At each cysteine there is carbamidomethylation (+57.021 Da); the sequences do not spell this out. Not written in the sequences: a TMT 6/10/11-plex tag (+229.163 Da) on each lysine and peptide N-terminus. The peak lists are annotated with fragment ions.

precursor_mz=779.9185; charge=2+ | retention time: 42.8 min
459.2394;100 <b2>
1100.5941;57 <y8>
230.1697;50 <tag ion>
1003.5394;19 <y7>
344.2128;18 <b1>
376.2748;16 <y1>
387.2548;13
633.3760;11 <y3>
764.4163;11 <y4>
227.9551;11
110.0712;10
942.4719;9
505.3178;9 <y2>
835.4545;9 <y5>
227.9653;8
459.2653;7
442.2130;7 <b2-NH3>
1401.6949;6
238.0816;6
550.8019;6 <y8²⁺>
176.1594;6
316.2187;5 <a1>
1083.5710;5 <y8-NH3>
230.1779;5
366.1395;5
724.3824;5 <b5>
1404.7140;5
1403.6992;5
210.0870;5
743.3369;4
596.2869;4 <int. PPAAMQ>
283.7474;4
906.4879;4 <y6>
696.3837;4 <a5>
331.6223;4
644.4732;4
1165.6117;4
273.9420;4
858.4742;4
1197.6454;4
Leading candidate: NDPPAAMQEK
Estimated confidence: 99%
Mods: only the fixed ones
Elemental formula: C61[13C]8H113N15[15N]2O21S
Mass error: -0.1 ppm
Explained intensity: 72%
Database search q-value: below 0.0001
From protein: GH05942p (DmTOM1, Q9VSZ1)
Location: 113-122
Protein's organism: Drosophila melanogaster
Order not shown by the fragments: none

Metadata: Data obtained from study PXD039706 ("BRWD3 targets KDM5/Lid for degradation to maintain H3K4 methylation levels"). Source organism: Drosophila melanogaster. Experimental condition: material: embryos; time: 18-24 h after egg laying; extract: anti-HA immunoprecipitation; mixed conditions: BRWD3-HA IP and Oregon-R control IP, 3 replicates each. The peptides come from proteins digested with trypsin. The spectra come from Orbitrap Fusion, and fragmentation was by HCD.